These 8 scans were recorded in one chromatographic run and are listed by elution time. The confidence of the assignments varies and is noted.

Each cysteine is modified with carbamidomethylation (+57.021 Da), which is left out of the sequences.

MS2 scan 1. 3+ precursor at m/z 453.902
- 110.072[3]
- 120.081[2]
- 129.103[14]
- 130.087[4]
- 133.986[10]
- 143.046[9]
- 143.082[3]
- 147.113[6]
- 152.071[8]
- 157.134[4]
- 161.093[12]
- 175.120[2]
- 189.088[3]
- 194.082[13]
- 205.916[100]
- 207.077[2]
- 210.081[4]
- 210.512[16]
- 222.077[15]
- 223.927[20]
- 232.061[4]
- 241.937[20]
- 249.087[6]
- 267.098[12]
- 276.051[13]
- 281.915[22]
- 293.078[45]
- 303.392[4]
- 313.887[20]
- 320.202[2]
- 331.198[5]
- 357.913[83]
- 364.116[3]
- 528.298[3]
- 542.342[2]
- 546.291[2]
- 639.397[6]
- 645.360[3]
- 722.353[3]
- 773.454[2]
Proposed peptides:
1. TSDGPQKVNTPSK with an M+1 precursor (0.90)
Calculated monoisotopic mass: 1357.6838 Da; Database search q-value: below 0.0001; Residues the ladder does not order: T1-S2, G4-Q6, N9-T10, P11-S12
Explained peaks:
- y1, 147.113
- y3, 331.198
- y5, 546.291
- y6, 645.360
- y7, 773.454
- y10²⁺, 528.298
- b2, 189.088
- y1-H2O, 129.103
- y1-NH3, 130.087
- a2, 161.093

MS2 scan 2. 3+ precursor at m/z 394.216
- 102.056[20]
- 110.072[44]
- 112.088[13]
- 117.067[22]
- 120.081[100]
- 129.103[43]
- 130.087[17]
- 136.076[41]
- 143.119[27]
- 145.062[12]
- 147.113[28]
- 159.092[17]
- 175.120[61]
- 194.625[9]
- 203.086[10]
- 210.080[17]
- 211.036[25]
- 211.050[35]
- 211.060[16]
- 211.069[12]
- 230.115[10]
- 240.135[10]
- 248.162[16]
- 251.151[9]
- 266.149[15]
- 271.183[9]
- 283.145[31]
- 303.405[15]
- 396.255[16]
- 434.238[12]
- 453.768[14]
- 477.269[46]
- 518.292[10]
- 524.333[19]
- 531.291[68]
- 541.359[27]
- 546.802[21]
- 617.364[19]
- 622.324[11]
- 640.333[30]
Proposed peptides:
1. SGEDLHPIRR with an M+1 precursor (0.99)
Calculated monoisotopic mass: 1178.6156 Da; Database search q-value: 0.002; Residues the ladder does not order: L5-H6, P7-R9
Explained peaks:
- y1, 175.120
- y4, 541.359
- y4²⁺, 271.183
- y6²⁺, 396.255
- y7²⁺, 453.768
- y8²⁺, 518.292
- y9²⁺, 546.802
- b2, 145.062
- y4-NH3, 524.333
- a2, 117.067
- imm. E, 102.056
- imm. H, 110.072
- imm. R-NH3, 112.088

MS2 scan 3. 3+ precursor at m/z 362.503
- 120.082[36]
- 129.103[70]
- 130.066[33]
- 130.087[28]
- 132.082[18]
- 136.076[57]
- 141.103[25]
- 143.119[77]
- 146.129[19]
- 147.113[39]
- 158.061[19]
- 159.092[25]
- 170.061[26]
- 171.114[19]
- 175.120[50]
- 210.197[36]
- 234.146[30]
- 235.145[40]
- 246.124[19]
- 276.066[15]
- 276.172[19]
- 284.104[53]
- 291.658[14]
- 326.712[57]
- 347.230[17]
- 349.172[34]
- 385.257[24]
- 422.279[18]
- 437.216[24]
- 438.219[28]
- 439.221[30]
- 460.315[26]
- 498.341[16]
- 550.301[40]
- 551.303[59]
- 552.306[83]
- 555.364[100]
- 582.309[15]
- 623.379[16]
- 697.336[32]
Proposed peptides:
1. NSWDCFKK with an M+1 precursor (0.98)
Calculated monoisotopic mass: 1083.4808 Da; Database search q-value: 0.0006; Residues the ladder does not order: N1-W3, F6-K7
Explained peaks:
- y1, 147.113
- y3, 422.279
- y4, 582.309
- y4²⁺, 291.658
- y5, 697.336
- y5²⁺, 349.172
- y1-H2O, 129.103
- y1-NH3, 130.087
- imm. F, 120.082
- imm. W, 159.092

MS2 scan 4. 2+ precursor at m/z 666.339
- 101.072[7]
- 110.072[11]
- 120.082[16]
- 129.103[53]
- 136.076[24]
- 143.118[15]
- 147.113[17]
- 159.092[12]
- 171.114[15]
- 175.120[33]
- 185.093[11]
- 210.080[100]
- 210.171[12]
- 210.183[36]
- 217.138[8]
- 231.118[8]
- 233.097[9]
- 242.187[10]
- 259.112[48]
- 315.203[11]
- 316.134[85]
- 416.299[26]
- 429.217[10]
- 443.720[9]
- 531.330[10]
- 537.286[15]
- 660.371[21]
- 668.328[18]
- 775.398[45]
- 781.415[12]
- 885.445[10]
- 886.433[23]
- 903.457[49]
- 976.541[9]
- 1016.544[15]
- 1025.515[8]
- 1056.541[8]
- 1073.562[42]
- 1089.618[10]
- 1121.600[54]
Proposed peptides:
1. (fo)-MVGLQDEDKIR (0.70)
Explained peaks:
- y1, 175.120
- y3, 416.299
- y4, 531.330
- y5, 660.371
- y6, 775.398
- y7, 903.457
- y8, 1016.544
- y9, 1073.562
- y9²⁺, 537.286
- b2, 259.112
- b3, 316.134
- b4, 429.217
- y7-H2O, 885.445
- y7-NH3, 886.433
- y7-NH3²⁺, 443.720
- y9-NH3, 1056.541
- a2, 231.118
- internal GL-CO, 143.118
- internal GL, 171.114
- internal KI, 242.187
- imm. Q, 101.072

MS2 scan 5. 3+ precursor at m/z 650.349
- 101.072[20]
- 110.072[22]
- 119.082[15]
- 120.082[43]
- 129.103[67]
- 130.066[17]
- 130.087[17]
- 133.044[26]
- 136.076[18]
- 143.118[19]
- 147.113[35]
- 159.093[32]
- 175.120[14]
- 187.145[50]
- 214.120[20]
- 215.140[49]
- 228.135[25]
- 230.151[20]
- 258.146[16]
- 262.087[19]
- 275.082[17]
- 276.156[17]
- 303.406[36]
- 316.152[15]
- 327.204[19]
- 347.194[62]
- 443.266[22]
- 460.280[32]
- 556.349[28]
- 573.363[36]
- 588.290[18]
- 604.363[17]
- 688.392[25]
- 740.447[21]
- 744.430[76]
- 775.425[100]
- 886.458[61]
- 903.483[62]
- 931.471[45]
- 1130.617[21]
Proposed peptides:
1. TKNVLTCGGLQSDLLAEK with an M+2 precursor (0.99)
Calculated monoisotopic mass: 1946.0143 Da; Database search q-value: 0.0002; Residues the ladder does not order: T1-K2, N3-V4, T6-C7
Explained peaks:
- y1, 147.113
- y2, 276.156
- y3, 347.194
- y4, 460.280
- y5, 573.363
- y6, 688.392
- y7, 775.425
- y8, 903.483
- y11, 1130.617
- b2, 230.151
- b4, 443.266
- b5, 556.349
- b9, 931.471
- y1-H2O, 129.103
- y1-NH3, 130.087
- y2-H2O, 258.146
- y8-NH3, 886.458
- internal LT-CO, 187.145
- internal NV, 214.120
- internal LT, 215.140
- internal GGL, 228.135
- internal TC, 262.087
- internal CGG, 275.082
- internal SDL, 316.152
- internal NVL, 327.204
- imm. Q, 101.072
- imm. C(cam), 133.044

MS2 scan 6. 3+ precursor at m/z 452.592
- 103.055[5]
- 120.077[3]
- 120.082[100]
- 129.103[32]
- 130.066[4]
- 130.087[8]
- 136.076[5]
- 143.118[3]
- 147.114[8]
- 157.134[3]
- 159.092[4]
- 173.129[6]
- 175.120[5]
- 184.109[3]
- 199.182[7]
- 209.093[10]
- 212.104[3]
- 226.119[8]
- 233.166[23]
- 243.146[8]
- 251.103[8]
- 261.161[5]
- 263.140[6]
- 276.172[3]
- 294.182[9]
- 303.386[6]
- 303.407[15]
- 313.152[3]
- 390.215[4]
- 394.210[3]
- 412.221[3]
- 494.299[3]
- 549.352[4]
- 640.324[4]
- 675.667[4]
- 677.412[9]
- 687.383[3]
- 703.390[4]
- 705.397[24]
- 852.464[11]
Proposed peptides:
1. FLNKFPNTVFK with an M+1 precursor (0.99)
Calculated monoisotopic mass: 1353.7445 Da; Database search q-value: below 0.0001; Residues the ladder does not order: F1-L2, N3-K4, P6-N7, T8-V9
Explained peaks:
- y1, 147.114
- y2, 294.182
- y4, 494.299
- y6, 705.397
- y7, 852.464
- b2, 261.161
- y1-H2O, 129.103
- y1-NH3, 130.087
- y2-H2O, 276.172
- y6-H2O, 687.383
- a2, 233.166
- internal PN-CO, 184.109
- internal PN, 212.104
- internal NK, 243.146
- internal PNT, 313.152
- internal NKF, 390.215
- internal PNTV, 412.221
- imm. F, 120.082

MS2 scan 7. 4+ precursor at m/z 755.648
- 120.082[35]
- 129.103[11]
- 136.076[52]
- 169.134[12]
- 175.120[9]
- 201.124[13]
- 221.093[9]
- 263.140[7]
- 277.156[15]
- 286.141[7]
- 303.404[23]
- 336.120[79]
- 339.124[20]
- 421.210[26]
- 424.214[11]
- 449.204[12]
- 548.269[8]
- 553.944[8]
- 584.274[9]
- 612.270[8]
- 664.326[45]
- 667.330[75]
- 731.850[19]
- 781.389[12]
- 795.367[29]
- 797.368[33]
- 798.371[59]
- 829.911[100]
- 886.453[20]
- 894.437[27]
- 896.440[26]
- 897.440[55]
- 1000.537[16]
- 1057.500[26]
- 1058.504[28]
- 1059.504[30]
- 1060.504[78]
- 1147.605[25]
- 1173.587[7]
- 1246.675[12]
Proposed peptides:
1. TKIEGETLAGFVLPVEGRPQEFAVGCGR with an M+2 precursor (0.90)
Calculated monoisotopic mass: 3016.5440 Da; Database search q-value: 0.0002; Residues the ladder does not order: T1-G10, G17-A23, V24-G27
Explained peaks:
- y1, 175.120
- y5, 548.269
- y12²⁺, 667.330
- y13²⁺, 731.850
- y14²⁺, 781.389
- y15²⁺, 829.911
- y16²⁺, 886.453
- b10, 1000.537
- b11, 1147.605
- b12, 1246.675
- internal VEG, 286.141
- imm. F, 120.082

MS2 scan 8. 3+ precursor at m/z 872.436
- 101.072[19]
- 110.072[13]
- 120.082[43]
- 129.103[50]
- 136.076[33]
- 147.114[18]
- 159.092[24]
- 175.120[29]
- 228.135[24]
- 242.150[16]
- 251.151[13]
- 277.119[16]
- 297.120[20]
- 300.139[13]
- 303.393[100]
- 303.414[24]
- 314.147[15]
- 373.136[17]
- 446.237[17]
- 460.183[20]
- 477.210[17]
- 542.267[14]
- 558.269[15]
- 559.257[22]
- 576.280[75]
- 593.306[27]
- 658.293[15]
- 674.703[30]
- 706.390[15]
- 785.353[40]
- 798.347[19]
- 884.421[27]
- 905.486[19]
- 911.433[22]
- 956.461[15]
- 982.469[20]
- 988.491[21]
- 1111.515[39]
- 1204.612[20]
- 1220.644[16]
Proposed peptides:
1. HITEMGELAEIGAGPMAAQIFGNAGK with an M+2 precursor (0.90)
Calculated monoisotopic mass: 2612.2727 Da; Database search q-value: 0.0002; Residues the ladder does not order: H1-I2, T3-E7, I11-G14, P15-A17, A18-Q19, G22-G25
Explained peaks:
- y1, 147.114
- y5, 446.237
- y6, 593.306
- y7, 706.390
- y9, 905.486
- y12, 1204.612
- b2, 251.151
- b7, 798.347
- b8, 911.433
- b9, 982.469
- b10, 1111.515
- y1-H2O, 129.103
- y6-NH3, 576.280
- internal IGA, 242.150
- internal PMA, 300.139
- imm. Q, 101.072
- imm. H, 110.072
- imm. F, 120.082

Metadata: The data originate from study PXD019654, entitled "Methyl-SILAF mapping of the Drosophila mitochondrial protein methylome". Source species: Drosophila melanogaster. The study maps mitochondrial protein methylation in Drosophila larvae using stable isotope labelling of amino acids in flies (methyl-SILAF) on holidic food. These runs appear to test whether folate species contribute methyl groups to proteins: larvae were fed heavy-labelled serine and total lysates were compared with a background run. Larvae grown on holidic food with light or isotope-labelled serine; total larval proteins reduced, alkylated, trypsin-digested, desalted on C18; LC-MS/MS on Q Exactive HF. Protease used: trypsin. Fragmentation | HCD.